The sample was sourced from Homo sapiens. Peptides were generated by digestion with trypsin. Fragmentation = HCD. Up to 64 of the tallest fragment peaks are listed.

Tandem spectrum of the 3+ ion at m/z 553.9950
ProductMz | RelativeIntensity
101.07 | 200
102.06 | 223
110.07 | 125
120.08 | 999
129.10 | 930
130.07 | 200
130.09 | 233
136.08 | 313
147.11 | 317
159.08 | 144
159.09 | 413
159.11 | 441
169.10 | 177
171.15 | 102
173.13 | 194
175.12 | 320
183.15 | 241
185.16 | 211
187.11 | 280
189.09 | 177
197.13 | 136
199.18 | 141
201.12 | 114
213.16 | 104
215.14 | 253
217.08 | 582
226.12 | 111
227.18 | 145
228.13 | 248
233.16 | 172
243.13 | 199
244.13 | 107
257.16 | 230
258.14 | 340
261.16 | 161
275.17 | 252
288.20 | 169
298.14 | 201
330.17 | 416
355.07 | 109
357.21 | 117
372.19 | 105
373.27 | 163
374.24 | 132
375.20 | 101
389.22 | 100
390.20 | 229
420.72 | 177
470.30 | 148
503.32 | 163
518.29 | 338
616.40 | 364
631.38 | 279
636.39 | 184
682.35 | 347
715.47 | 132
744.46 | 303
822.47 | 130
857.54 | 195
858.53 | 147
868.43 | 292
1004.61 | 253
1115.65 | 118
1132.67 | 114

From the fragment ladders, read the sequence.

The precursor ion at m/z 553.9950 carries charge 3+, so its neutral mass is 1658.963 Da.

With water plus a proton (19.018) as the starting point, the y ladder from the C-terminus reads:
y1 147.11: +128.09 = K
y2 275.17: +128.06 = Q
y3 390.20: +115.03 = D
y4 518.29: +128.09 = K
y5 631.38: +113.09 = L/I
y6 744.46: +113.08 = L/I
y7 857.54: +113.08 = L/I
y8 1004.61: +147.07 = F
y9 1132.67: +128.06 = Q
Step from the final y ion to the whole peptide (MH+): 527.30 = residues not identified by this step

These singly charged ions give only part of the sequence: <527.30>QFLLLKDQK. Read L as L or I.

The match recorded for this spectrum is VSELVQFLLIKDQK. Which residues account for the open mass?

- VSELV: calculated 527.296, observed 527.30
Total: 1658.961 Da calculated, 1658.963 Da from the precursor.

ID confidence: firm
Peak assignments: 147.11 y1, 275.17 y2, 390.20 y3, 518.29 y4, 631.38 y5, 744.46 y6, 857.54 y7, 1004.61 y8, 1132.67 y9, 187.11 b2, 129.10 y1-H2O, 130.09 y1-NH3, 257.16 y2-H2O, 258.14 y2-NH3, 372.19 y3-H2O, 1115.65 y9-NH3, 169.10 b2-H2O, 298.14 b3-H2O, 159.11 a2, 330.17 int(SEL), 357.21 int(IKD), 374.24 int(FLL), 375.20 int(VQF), 389.22 int(QFL), 101.07 immonium Q, 102.06 immonium E, 120.08 immonium F